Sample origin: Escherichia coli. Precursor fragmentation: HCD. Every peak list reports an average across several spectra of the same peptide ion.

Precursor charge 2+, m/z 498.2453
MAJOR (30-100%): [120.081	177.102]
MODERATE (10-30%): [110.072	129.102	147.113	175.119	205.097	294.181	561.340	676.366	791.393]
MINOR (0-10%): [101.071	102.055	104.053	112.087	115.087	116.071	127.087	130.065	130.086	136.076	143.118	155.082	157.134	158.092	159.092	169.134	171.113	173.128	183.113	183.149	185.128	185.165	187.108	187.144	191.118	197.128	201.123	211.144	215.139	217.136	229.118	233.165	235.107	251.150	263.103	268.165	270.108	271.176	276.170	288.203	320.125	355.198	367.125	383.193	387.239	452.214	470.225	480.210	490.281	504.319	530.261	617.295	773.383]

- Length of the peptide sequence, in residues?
  9 amino acid residues.

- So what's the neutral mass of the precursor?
  First m/z − 1.00728, then × 2: 994.476 Da.

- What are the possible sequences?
  1) GFDN[Deamidated]GPLFK (prob. 0.99)

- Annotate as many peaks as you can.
  177.10: a2, 120.08: immonium F, 791.39: y7, 205.10: b2, 129.10: y1-H2O, 561.34: y5, 294.18: y2, 676.37: y6, 147.11: y1, 504.32: y4, 130.09: y1-NH3, 183.15: internal-PL-CO, 211.14: internal-PL, 268.17: internal-GPL, 383.19: internal-N[Deamidated]GPL, 773.38: y7-H2O, 263.10: internal-FD, 276.17: y2-H2O, 270.11: internal-N[Deamidated]GP, 155.08: internal-GP, 320.13: b3, 127.09: internal-GP-CO, 235.11: internal-FD-CO

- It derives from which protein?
  Probable ATP-binding protein YbiT (ybiT, P0A9U3), residues 328 to 336.

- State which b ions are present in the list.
  b2 and b3.

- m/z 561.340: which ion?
  m/z 561.340, ion y5, the last 5 residues (GPLFK), charge 1+.

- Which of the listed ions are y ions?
  y1, y2, y4, y5, y6 and y7.